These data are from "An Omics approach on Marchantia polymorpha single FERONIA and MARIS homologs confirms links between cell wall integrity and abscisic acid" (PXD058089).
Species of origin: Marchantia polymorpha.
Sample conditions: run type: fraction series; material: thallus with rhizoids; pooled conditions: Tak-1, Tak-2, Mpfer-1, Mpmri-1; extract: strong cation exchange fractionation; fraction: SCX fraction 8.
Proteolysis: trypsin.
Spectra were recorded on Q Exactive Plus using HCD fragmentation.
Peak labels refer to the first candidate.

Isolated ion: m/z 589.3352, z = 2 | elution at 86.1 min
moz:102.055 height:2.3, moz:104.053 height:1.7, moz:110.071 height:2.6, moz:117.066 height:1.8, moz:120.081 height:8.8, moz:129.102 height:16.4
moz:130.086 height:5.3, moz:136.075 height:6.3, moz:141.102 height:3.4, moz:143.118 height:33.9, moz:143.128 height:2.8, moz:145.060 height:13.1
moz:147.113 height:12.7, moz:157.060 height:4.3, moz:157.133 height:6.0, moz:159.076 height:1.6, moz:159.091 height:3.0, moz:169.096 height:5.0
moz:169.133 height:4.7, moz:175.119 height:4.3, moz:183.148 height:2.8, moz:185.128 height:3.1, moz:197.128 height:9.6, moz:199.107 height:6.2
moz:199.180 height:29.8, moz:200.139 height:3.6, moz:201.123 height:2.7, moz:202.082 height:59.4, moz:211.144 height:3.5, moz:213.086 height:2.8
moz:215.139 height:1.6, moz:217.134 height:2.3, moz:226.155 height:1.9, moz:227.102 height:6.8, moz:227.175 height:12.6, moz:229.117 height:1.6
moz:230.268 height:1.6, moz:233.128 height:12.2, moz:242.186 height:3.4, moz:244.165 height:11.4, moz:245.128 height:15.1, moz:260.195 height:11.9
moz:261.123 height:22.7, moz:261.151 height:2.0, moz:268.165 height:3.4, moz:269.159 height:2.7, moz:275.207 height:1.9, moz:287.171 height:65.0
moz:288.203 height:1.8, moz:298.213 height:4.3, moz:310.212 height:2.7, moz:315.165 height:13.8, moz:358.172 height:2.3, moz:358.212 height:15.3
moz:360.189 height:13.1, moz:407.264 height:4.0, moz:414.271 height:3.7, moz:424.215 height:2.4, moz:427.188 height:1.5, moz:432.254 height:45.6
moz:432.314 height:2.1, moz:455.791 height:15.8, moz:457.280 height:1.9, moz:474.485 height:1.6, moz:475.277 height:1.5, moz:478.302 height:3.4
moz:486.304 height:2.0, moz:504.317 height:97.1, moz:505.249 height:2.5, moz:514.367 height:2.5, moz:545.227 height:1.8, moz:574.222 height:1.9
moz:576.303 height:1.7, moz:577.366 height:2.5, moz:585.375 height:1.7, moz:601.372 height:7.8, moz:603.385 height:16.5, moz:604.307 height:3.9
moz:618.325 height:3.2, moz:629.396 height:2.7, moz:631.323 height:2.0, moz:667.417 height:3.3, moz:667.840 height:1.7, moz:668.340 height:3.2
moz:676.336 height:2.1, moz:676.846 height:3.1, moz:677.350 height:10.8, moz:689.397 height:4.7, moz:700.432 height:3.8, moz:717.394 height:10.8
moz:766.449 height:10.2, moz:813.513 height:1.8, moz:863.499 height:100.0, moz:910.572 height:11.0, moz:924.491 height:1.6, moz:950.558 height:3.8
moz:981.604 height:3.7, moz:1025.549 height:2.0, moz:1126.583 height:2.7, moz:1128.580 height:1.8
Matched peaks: 147.113 = y1 +K | 260.195 = y2 +L | 407.264 = y3 +F | 504.317 = y4 +P | 603.385 = y5 +V | 766.449 = y6 +Y | 863.499 = y7 +P | 432.254 = y7++ | 145.060 = b2 +SG | 202.082 = b3 +G | 315.165 = b4 +I | 129.102 = y1-H2O | 130.086 = y1-NH3 | 242.186 = y2-H2O | 486.304 = y4-H2O | 117.066 = a2 | 287.171 = a4 | 169.133 = internal VP-CO | 183.148 = internal IP-CO | 197.128 = internal VP | 211.144 = internal IP | 217.134 = internal PF-CO | 233.128 = internal PY-CO | 245.128 = internal PF | 261.123 = internal PY | 268.165 = internal GIP | 358.212 = internal PFL | 360.189 = internal PYV | 457.280 = internal VPFL | 604.307 = internal PYVPF | 717.394 = internal PYVPFL | 120.081 = immonium F | 136.075 = immonium Y
ID: SGGIPYVPFLK
Assignment confidence: 99%
Mods: none; Calculated mass: 1176.6543 Da; Precursor mass error: +1.3 ppm; Source protein: Methyltransferase domain-containing protein (AXG93_323s1000, A0A176VSF1); Neutral mass: 1176.656 Da; Order not fixed by the main ion series: S1-G2